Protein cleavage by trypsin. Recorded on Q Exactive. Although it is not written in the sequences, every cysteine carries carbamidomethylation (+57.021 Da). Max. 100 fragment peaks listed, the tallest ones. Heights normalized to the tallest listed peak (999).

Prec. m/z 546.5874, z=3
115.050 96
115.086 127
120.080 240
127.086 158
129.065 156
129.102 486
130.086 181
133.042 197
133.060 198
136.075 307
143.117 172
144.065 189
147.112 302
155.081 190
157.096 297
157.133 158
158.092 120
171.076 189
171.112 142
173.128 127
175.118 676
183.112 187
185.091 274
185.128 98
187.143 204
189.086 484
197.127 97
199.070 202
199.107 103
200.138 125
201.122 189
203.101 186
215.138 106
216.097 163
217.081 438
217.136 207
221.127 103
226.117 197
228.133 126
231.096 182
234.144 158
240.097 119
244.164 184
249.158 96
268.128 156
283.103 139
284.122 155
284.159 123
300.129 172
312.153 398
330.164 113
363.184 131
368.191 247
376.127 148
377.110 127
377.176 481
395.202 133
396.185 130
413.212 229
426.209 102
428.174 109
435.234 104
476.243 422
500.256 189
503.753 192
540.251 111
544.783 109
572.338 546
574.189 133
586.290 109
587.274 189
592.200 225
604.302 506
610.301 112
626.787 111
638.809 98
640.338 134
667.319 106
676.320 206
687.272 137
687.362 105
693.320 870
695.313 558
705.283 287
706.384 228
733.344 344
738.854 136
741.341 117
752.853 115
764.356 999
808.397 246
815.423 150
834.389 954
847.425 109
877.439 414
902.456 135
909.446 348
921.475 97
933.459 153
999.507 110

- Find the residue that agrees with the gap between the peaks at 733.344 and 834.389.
  The gap is 101.045, which matches threonine (T), residue mass 101.048.

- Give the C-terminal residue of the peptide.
  Arginine [R].

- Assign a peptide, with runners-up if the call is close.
  - TDCSQLVTEQVSDR	0.99

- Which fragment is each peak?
  133.042,C(cam) immonium
158.092,y1-NH3
175.118,y1
189.086,a2
199.070,b2-H2O
217.081,b2
312.153,int(VTE-H2O)
330.164,int(VTE)
376.127,int(CSQ)
377.110,b3
377.176,y3
476.243,y4
574.189,b5-H2O
586.290,y5-H2O
587.274,y5-NH3
592.200,b5
604.302,y5
687.272,b6-H2O
705.283,b6
733.344,y6
834.389,y7
933.459,y8